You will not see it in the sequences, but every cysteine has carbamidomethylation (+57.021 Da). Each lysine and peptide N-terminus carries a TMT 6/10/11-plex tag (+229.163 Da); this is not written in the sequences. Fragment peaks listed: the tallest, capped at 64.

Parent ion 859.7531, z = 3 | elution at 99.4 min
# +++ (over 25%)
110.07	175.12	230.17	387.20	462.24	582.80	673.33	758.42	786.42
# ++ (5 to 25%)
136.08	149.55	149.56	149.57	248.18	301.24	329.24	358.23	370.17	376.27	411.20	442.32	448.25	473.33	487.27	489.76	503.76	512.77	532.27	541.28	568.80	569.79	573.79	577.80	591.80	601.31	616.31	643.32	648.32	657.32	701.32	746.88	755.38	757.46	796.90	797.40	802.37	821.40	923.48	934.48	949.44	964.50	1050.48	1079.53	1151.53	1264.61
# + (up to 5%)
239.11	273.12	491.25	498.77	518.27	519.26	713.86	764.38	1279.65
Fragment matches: y1 +R at 175.12; y3 +PD at 387.20; y6 +AQD at 701.32; y7 +T at 802.37; y8 +F at 949.44; y9 +T at 1050.48; y10 +T at 1151.53; y11 +L at 1264.61; b1 +Q at 358.23; b2 +E at 487.27; b3 +E at 616.31; b4 +G at 673.33; b5 +L at 786.42; b6 +H at 923.48; b6^2 at 462.24; b7^2 +T at 512.77; b8^2 +G at 541.28; b9^2 +T at 591.80; b10^2 +M at 657.32; b11^2 +L at 713.86; b12^2 +T at 764.38; y2-NH3 at 273.12; y3-NH3 at 370.17; b7-H2O^2 at 503.76; b8-H2O^2 at 532.27; b9-H2O^2 at 582.80; b10-H2O^2 at 648.32; b12-H2O^2 at 755.38; a5 at 758.42; internal-HT at 239.11; imm. H at 110.07; cleaved tag at 230.17
Possible peptides:
1) QEEGLHTGTMLTTFTAQDPDR - 99%
Modified residues: only the fixed ones; Elemental formula: C106[13C]4H174N29[15N]O39S; Share of listed intensity explained: 73%; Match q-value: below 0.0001; Residues whose order the peaks leave open: A16-D18, P19-D20

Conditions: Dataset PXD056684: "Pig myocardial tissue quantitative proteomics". In terms of species, the sample is from Sus scrofa domesticus. Sample details: strain: Large White; material: myocardial tissue. Peptides were produced with trypsin as the protease. Run on Orbitrap Fusion, fragmented with HCD.